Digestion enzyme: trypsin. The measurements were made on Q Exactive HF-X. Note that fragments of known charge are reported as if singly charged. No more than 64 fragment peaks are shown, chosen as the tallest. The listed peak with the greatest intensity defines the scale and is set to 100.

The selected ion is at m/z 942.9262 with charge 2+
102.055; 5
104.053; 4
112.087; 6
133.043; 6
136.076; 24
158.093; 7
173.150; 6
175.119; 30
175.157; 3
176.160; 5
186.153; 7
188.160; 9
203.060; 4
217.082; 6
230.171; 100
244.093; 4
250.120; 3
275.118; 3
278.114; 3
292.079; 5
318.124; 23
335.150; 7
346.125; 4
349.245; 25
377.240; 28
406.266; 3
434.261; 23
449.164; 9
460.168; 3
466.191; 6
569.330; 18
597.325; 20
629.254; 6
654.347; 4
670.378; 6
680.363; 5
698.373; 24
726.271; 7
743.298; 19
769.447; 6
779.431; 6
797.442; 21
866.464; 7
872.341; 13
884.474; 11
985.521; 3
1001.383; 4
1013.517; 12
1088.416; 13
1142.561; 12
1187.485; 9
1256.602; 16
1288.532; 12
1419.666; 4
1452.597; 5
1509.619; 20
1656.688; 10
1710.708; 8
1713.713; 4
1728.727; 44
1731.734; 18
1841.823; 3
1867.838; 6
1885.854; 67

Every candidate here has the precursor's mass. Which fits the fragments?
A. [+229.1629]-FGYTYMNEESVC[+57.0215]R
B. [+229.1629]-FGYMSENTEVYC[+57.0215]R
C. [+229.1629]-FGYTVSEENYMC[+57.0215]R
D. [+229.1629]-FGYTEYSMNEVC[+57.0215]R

C fits best.

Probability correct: 0.99
Peaks accounted for: {"immonium E": 102.06, "immonium M": 104.05, "immonium R-NH3": 112.09, "immonium C(cam)": 133.04, "immonium Y": 136.08, "y1-NH3": 158.09, "y1": 175.12, "SE internal": 217.08, "tag ion": 230.17, "EN internal": 244.09, "NY-CO internal": 250.12, "NY internal": 278.11, "MC[+57.0215] internal": 292.08, "y2-NH3": 318.12, "y2": 335.15, "SEE internal": 346.13, "a1": 349.25, "b1": 377.24, "a2": 406.27, "b2": 434.26, "y3-NH3": 449.16, "SEEN internal": 460.17, "y3": 466.19, "a3": 569.33, "b3": 597.33, "y4": 629.25, "a4": 670.38, "b4-H2O": 680.36, "b4": 698.37, "y5-NH3": 726.27, "y5": 743.30, "a5": 769.45, "b5-H2O": 779.43, "b5": 797.44, "b6-H2O": 866.46, "y6": 872.34, "b6": 884.47, "a7": 985.52, "y7": 1001.38, "b7": 1013.52, "y8": 1088.42, "b8": 1142.56, "y9": 1187.49, "b9": 1256.60, "y10": 1288.53, "b10": 1419.67}